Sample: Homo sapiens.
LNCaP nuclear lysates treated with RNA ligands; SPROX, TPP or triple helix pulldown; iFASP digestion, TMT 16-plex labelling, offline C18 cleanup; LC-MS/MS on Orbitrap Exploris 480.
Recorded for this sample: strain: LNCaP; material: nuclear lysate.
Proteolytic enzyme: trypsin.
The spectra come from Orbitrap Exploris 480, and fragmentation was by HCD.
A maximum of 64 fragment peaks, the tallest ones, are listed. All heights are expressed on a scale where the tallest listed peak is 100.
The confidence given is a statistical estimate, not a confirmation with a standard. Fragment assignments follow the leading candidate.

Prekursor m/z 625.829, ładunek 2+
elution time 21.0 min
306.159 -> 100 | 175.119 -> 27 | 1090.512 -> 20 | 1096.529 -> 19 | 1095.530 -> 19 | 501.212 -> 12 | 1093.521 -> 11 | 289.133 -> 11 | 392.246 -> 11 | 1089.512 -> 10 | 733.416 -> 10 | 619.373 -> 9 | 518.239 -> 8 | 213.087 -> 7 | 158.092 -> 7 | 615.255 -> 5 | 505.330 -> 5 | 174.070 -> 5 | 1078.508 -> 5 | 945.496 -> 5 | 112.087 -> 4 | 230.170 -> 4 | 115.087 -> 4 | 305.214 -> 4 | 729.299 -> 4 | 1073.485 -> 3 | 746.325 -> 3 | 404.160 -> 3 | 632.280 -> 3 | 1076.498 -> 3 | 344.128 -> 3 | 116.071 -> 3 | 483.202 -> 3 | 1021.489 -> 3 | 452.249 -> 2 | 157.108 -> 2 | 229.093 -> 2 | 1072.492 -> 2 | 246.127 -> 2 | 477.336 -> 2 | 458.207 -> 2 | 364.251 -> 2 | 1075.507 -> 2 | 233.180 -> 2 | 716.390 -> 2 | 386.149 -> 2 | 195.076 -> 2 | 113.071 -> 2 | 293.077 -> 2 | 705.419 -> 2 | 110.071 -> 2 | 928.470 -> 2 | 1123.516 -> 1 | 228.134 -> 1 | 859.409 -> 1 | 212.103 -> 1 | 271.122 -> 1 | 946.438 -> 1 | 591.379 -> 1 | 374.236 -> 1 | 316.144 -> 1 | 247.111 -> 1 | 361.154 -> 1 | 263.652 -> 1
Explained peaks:
y2: 306.159
y1: 175.119
y4-NH3: 501.212
y2-NH3: 289.133
b1: 392.246
b4: 733.416
b3: 619.373
y4: 518.239
int(PD): 213.087
y1-NH3: 158.092
y5-NH3: 615.255
b2: 505.330
b6: 945.496
Imm-R-NH3: 112.087
whole tag: 305.214
y6-NH3: 729.299
y6: 746.325
y3-NH3: 404.160
y5: 632.280
int(PDM): 344.128
y1-H2O: 157.108
int(NN): 229.093
a2: 477.336
a1: 364.251
b4-NH3: 716.390
a4: 705.419
b6-NH3: 928.470
int(IN): 228.134
y7: 859.409
int(NP): 212.103
a3: 591.379
Peptide call: [TMTpro]-SINNPDMR
P(correct): 99%
Modifications: a TMTpro tag on the N-terminus
Formula: C45[13C]7H88N14[15N]2O17S
Intensity explained: 65%
Bond coverage: 6 of 7
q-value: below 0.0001
Protein: ATP-citrate synthase (ACLY, P53396)
Species: Homo sapiens